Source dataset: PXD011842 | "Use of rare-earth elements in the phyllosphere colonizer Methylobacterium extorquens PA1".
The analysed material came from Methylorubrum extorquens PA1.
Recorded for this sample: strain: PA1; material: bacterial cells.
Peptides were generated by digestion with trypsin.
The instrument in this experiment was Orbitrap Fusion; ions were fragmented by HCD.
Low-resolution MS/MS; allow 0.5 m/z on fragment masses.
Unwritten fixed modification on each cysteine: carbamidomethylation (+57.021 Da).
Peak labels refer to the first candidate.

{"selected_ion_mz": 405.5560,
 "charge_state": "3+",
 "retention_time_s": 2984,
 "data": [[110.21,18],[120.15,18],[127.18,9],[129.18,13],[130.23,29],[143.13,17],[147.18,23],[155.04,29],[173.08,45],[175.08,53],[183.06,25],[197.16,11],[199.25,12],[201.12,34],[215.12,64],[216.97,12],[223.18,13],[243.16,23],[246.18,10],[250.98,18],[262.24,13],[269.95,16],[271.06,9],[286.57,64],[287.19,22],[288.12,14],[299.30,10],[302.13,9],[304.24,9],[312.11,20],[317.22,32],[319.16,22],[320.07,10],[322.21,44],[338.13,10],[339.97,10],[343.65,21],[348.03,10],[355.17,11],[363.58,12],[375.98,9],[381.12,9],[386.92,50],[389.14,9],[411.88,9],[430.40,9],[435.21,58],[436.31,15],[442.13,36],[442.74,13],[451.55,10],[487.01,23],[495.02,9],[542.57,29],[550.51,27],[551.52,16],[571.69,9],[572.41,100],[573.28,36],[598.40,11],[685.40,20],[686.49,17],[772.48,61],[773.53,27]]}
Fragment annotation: y1 +R (175.08), y2 +F (322.21), y3 +I (435.21), y4 +H (572.41), y5 +I (685.40), y6 +S (772.48), y6 2+ (386.92), y7 2+ +E (451.55), y8 2+ +A (487.01), b2 +LE (243.16), y2-H2O (304.24), a2 (215.12), immonium H (110.21), immonium F (120.15), y3 13C (436.31), y4 13C (573.28), y6 13C (773.53)
Potential peptides:
* LEAESIHIFR (0.99)
Error: +0.5 ppm
Intensity explained: 43%
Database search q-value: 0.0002
Protein: Sulfate adenylyltransferase subunit 2 (cysD, A9W4X2)
Organism: Methylorubrum extorquens
Neutral mass: 1213.646 Da
Order not fixed by the main ion series: L1-E2